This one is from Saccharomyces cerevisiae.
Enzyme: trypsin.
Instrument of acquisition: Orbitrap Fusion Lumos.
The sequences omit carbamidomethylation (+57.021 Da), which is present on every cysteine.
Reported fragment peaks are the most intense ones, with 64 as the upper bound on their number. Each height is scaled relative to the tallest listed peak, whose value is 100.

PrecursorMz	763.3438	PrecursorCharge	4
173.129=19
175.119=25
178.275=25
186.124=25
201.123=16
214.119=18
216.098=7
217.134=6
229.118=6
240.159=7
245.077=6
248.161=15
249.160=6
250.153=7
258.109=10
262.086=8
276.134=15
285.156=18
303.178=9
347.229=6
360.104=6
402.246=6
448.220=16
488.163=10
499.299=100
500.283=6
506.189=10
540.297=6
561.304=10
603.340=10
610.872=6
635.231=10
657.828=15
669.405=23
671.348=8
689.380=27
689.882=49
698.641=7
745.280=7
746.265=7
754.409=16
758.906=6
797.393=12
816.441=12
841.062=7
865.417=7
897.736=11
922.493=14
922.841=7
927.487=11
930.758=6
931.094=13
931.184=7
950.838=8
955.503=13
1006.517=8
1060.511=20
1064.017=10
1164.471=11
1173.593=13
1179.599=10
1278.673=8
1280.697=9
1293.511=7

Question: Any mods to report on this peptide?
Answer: Yes, as follows: oxidation on M21.

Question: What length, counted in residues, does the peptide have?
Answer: The peptide is 27 residues long.

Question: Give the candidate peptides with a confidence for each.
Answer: NVAYIDDEDEEQEGAAQLDEM(ox)GLPVQR [99%]

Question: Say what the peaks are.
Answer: y1 175.119, a2 186.124, b2 214.119, y4++ 250.153, EGA internal 258.109, b3 285.156, y2 303.178, DDE internal 360.104, y3 402.246, b4 448.220, y4 499.299, b5 561.304, y6 669.405, y7 816.441, y9 1060.511, b10 1164.471, y10 1173.593, b11 1293.511